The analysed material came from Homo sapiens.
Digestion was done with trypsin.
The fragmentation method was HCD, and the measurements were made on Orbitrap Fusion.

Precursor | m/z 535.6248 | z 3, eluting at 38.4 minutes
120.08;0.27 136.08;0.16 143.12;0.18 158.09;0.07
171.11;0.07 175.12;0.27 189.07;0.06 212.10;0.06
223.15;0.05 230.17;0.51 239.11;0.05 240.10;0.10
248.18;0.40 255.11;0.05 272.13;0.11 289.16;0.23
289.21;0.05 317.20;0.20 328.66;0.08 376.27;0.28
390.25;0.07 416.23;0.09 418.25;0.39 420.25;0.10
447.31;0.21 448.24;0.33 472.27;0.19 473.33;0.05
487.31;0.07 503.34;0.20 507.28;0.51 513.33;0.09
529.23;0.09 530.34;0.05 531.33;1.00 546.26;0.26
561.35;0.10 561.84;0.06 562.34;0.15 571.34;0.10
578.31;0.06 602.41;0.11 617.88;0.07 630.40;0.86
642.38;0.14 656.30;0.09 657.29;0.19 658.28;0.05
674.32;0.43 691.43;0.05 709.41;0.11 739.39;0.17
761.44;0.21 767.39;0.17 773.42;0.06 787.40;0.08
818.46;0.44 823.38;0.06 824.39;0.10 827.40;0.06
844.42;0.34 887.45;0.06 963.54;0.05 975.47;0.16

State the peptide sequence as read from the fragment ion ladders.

Precursor m/z 535.6248, charge 3+, neutral mass 1603.853 Da.

Beginning at water plus a proton (19.018), read the y ions from the C-terminus:
y1 175.12: +156.10 = R
y2 289.16: +114.04 = N
y4 546.26: +257.10 = perhaps A + W, or C(+57.02) + P, or E + Q (order unknown)
y5 674.32: +128.06 = Q
y6 787.40: +113.08 = L/I
y7 844.42: +57.02 = G
y8 975.47: +131.05 = M
What is left from the last y ion to MH+: 629.39 = a stretch that the mass alone does not identify

b ladder, starting at 1.007 for a proton, read from the N-terminus:
b1 317.20: +316.19 = S with the terminal +229.16
b3 531.33: +214.13 = perhaps L/I + T (order unknown)
b4 630.40: +99.07 = V
b5 761.44: +131.04 = M
b6 818.46: +57.02 = G

That gives [TMT6plex]-S[214.13]VMGLQ[257.10]NR; these steps do not settle the rest. Any L could be I.

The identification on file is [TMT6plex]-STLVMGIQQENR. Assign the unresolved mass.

214.13: TL, 214.132 by calculation
257.10: QE, 257.101 by calculation
Total: 1603.855 Da calculated, 1603.853 Da from the precursor.

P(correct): 99%
Peak annotations:
| m/z | ion |
|---|---|
| 531.33 | b3 |
| 630.40 | b4 |
| 230.17 | intact tag |
| 818.46 | b6 |
| 674.32 | y5 |
| 844.42 | y7 |
| 175.12 | y1 |
| 546.26 | y4 |
| 289.16 | y2 |
| 761.44 | b5 |
| 317.20 | b1 |
| 503.34 | a3 |
| 657.29 | y5-NH3 |
| 143.12 | int. GI-CO |
| 975.47 | y8 |
| 602.41 | a4 |
| 272.13 | y2-NH3 |
| 513.33 | b3-H2O |
| 529.23 | y4-NH3 |
| 328.66 | y5-H2O++ |
| 787.40 | y6 |
| 171.11 | int. GI |
| 158.09 | y1-NH3 |
| 390.25 | a2 |
| 827.40 | y7-NH3 |
| 189.07 | int. MG |
| 289.21 | a1 |